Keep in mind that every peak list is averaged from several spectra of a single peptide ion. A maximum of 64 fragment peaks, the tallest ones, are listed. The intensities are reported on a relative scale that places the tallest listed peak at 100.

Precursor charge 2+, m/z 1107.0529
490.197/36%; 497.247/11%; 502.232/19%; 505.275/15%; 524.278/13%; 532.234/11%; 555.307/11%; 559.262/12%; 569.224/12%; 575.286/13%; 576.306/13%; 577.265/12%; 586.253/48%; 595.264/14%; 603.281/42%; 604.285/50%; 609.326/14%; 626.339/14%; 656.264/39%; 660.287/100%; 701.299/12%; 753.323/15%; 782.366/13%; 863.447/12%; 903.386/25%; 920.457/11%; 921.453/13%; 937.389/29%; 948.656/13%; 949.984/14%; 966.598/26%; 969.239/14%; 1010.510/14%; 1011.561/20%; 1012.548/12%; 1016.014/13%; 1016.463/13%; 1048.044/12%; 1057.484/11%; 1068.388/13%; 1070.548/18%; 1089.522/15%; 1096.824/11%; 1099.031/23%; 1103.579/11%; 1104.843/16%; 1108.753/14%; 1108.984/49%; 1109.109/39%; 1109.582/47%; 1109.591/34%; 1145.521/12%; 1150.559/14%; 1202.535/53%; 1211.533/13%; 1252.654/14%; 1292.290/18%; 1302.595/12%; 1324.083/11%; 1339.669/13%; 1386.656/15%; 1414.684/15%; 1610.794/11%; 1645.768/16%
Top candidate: NGFGNLPVIVGEIGWPTDGDR (confidence 0.90)
Modified residues: none | Formula: C99H149N27O31 | Monoisotopic mass: 2212.0913 Da | Cleavages seen: 8 of 20 | Order taken from the database: N1-N5, P7-V8, I9-V10, G14-W15, P16-R21
Fragment matches:
b5: 490.197
a6: 575.286
b6-17: 586.253
b6: 603.281
y6: 660.287
b8-17: 782.366
y8: 903.386
b10: 1011.561
b10 isotope: 1012.548
y9: 1016.463
y10: 1145.521
y11: 1202.535
y13: 1414.684
y15: 1610.794

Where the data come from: The sample originates from Zea mays. Fragmented by CID.